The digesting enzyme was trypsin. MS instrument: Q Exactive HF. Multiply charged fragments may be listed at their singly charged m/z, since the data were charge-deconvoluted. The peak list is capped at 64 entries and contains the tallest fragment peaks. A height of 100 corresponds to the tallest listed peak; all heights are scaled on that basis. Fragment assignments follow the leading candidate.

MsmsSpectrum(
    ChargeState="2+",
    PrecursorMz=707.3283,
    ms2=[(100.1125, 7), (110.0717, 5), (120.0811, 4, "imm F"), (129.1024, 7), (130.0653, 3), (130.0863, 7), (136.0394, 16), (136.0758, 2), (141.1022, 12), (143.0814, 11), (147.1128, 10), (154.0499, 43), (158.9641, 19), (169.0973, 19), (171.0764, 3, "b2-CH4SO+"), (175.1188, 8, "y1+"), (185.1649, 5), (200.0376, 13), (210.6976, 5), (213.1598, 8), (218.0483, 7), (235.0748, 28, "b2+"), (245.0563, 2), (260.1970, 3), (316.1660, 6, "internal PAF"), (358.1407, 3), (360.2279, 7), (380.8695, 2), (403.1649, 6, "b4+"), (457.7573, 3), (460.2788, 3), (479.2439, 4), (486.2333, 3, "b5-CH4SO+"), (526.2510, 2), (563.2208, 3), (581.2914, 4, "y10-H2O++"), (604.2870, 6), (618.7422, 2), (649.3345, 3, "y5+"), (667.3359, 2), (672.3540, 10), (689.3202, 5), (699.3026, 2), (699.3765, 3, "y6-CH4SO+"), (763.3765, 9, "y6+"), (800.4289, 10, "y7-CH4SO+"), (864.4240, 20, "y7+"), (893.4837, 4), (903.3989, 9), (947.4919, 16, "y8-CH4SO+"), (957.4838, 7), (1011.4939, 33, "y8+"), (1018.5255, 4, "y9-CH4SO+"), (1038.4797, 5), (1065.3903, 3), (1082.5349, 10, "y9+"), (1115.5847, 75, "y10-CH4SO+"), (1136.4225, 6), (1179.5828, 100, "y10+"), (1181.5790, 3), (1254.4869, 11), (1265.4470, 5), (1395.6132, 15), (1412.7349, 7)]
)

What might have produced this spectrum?
SM(+15.99)PAFTNEM(+15.99)VVR
Confidence: 99%
Runners-up: none

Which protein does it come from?
Uncharacterized protein (NVIE_028510, A0A060HPQ8), residues 170 to 181.